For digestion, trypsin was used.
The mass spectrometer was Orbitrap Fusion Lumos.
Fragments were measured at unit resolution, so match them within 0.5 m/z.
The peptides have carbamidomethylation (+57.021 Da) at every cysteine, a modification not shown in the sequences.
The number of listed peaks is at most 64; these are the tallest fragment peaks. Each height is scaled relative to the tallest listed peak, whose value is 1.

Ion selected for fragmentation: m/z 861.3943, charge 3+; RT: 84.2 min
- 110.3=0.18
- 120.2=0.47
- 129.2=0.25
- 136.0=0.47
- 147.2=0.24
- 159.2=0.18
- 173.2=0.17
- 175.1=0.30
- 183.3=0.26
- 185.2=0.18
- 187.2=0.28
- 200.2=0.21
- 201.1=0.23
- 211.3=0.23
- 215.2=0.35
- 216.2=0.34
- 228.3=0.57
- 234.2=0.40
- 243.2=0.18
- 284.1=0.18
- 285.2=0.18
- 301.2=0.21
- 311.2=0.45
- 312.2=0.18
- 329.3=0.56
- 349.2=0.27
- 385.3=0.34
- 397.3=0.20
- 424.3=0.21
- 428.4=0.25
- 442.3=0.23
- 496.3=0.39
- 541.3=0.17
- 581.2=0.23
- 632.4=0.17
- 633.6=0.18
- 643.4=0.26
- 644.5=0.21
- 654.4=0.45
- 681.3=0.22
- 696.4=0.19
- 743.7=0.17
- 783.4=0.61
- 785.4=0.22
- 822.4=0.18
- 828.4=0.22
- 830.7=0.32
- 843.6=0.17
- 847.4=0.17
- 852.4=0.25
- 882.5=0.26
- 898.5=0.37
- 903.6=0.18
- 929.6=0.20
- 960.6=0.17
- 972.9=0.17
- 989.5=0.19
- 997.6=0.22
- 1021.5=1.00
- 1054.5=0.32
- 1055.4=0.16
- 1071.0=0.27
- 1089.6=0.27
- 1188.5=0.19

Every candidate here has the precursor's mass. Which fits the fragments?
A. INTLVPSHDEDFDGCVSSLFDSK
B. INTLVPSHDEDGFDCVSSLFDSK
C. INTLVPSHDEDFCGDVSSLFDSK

Answer C: INTLVPSHDEDFCGDVSSLFDSK. b and y ions that find a matching peak: 17 for A, 17 for B and 19 for C.

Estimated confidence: 99%
Ions assigned: {"147.2": "y1", "234.2": "y2", "349.2": "y3", "175.1": "y3++", "496.3": "y4", "696.4": "y6", "783.4": "y7", "882.5": "y8", "997.6": "y9", "1054.5": "y10", "929.6": "y16++", "972.9": "y17++", "1021.5": "y18++", "1071.0": "y19++", "228.3": "b2", "329.3": "b3", "442.3": "b4", "541.3": "b5", "129.2": "y1-H2O", "311.2": "b3-H2O", "424.3": "b4-H2O", "960.6": "b9-NH3", "1089.6": "b10-NH3", "200.2": "a2", "301.2": "a3", "681.3": "y12++ or y18+++", "120.2": "Imm-F", "1055.4": "y10 isotope"}